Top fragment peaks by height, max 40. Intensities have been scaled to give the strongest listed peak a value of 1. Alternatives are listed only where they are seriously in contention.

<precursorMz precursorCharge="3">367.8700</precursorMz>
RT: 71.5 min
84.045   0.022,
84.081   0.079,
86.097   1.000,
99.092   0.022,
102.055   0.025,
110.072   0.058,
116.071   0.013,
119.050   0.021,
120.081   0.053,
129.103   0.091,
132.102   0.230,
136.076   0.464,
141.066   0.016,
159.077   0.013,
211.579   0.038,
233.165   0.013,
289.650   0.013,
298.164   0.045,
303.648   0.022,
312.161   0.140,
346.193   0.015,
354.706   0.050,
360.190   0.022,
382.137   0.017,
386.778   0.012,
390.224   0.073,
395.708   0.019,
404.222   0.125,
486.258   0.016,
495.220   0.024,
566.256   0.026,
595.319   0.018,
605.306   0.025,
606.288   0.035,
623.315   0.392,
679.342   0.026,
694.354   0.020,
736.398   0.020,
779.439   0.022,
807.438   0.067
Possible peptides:
- KLDEHIAYL (high)
PTMs: none | Theoretical neutral mass: 1100.5866 Da | Precursor mass error: +1.4 ppm | Cleavages seen: 5 of 8 | Residues the ladder does not order: K1-E4
Explained peaks: y1 (132.102), b4 (486.258), b5 (623.315), b5^2 (312.161), b6 (736.398), b7 (807.438), b7^2 (404.222), b5-H2O (605.306), b5-NH3 (606.288), b5-NH3^2 (303.648), b6-NH3^2 (360.190), b7-NH3^2 (395.708), a5 (595.319), a7 (779.439), DEH internal (382.137), LDEH internal (495.220), imm. E-H2O (84.045), imm. K-NH3 (84.081), imm. L/I (86.097), imm. E (102.055), imm. H (110.072), imm. Y (136.076)

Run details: The sample analysed here came from Homo sapiens. Sample details: strain: HAP1; material: cultured cells; extract: HLA class I immunopeptides (W6/32 immunoprecipitation). The experiment did not involve protease digestion of the sample. Spectra were acquired by HCD fragmentation; the instrument was Q Exactive HF.